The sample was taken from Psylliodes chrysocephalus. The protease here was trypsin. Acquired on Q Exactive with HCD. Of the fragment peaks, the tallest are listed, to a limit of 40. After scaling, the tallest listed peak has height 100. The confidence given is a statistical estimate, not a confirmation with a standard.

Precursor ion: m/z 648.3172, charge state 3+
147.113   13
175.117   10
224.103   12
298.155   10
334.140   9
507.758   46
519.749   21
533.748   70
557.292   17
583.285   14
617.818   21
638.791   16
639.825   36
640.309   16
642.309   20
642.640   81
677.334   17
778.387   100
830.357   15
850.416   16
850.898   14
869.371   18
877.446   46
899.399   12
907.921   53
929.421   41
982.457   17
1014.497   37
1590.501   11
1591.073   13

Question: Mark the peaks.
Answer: y1 175.117 | y5 677.334 | y6 778.387 | y7 877.446 | y8 1014.497 | y8^2 507.758 | y9^2 557.292 | y14^2 850.416 | y15^2 907.921 | b7 830.357 | b8 929.421 | b9^2 533.748 | b10^2 583.285 | y15-17^2 899.399 | parent-18^3 642.309 | parent-17^3 642.640

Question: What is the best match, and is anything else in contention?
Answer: KDNSQQEVHVTNQPYR [99%]